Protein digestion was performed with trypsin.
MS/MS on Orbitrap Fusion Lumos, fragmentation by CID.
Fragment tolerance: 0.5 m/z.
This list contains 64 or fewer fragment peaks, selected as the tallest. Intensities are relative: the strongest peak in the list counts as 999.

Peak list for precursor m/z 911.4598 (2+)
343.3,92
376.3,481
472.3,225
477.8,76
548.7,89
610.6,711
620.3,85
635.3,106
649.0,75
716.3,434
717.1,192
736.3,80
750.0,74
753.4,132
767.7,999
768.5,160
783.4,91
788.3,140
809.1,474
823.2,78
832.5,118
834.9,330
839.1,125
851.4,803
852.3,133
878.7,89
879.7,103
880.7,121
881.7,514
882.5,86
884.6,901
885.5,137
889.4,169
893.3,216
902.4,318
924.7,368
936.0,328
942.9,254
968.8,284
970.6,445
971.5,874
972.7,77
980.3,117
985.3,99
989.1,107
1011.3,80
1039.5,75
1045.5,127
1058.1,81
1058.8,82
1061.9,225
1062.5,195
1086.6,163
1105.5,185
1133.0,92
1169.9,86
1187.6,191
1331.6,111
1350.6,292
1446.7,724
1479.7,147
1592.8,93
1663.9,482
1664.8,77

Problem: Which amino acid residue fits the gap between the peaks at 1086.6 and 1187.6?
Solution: The spacing of 101.0 matches threonine (T), whose residue mass is 101.0.

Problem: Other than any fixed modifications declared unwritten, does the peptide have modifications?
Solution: Yes. Reportable: a TMT 6/10/11-plex tag on the N-terminus and a TMT 6/10/11-plex tag on K11.

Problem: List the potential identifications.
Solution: [+229.1629]-LEYTDTSYEDK[+229.1629]
P(correct): 99%

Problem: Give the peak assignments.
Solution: 376.3 y(1); 620.3 y(3); 783.4 y(4); 971.5 y(6); 1086.6 y(7); 1187.6 y(8); 1350.6 y(9); 1479.7 y(10); 343.3 b(1); 472.3 b(2); 635.3 b(3); 736.3 b(4); 851.4 b(5); 1039.5 b(7); 1331.6 b(9); 1446.7 b(10); 902.4 precursor-H2O++; 852.3 b(5) iso1; 972.7 y(6) iso1

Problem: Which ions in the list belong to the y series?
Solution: y1, y3, y4, y6, y7, y8, y9 and y10.